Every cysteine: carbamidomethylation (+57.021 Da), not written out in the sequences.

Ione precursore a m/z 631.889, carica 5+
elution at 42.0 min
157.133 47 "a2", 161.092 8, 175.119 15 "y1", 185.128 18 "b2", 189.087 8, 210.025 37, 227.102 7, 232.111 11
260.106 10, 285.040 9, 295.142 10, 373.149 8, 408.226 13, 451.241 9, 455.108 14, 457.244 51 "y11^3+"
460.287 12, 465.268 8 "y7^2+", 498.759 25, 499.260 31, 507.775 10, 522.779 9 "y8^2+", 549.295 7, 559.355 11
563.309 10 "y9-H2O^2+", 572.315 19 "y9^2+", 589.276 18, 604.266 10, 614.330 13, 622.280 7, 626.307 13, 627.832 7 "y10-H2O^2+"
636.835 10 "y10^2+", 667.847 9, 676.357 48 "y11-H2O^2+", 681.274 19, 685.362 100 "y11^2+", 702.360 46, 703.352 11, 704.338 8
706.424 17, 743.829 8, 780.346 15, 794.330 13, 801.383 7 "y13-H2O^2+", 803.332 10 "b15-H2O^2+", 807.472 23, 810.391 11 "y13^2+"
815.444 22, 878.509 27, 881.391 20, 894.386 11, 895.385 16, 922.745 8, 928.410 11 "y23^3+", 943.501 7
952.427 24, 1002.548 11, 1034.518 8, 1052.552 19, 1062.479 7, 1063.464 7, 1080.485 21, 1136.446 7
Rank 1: ALTSDDDRPYADTDSM(diox)PEVDLDVDRRR
Match probability: 0.40
Observed mass: 3154.409 Da

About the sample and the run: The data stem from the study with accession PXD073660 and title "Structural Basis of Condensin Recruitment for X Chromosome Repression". The sample material stems from Caenorhabditis elegans. Sample conditions: treatment: BS3 cross-linking; dose: 0.5 mM BS3; extract: in-gel trypsin digest of cross-linked bands. Enzymatic digestion was performed using trypsin. The mass spectrometer used for acquisition was Orbitrap Ascend.